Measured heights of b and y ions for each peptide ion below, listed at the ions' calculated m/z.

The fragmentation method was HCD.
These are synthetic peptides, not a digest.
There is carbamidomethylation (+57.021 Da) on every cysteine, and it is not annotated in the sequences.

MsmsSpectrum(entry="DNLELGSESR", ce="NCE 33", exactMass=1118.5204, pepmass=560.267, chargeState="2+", peakList={175.119: (100, "y1"), 230.077: (10, "b2"), 262.151: (2, "y2"), 343.161: (4, "b3"), 472.204: (1, "b4"), 535.247: (9, "y5"), 648.331: (10, "y6"), 777.374: (6, "y7"), 890.458: (3, "y8")})

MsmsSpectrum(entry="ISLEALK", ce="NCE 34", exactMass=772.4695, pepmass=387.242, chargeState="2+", peakList={147.113: (100, "y1"), 201.123: (27, "b2"), 260.197: (85, "y2"), 314.207: (23, "b3"), 331.234: (18, "y3"), 443.250: (56, "b4"), 460.277: (9, "y4"), 514.287: (5, "b5"), 573.361: (4, "y5"), 660.393: (36, "y6")})

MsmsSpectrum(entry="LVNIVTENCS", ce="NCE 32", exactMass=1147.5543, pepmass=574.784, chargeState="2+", peakList={106.050: (14, "y1"), 213.160: (38, "b2"), 266.081: (41, "y2"), 327.203: (100, "b3"), 380.123: (19, "y3"), 440.287: (36, "b4"), 509.166: (7, "y4"), 539.355: (14, "b5"), 610.214: (5, "y5"), 640.403: (4, "b6"), 709.282: (5, "y6"), 769.445: (4, "b7"), 822.366: (4, "y7"), 1043.519: (1, "b9")})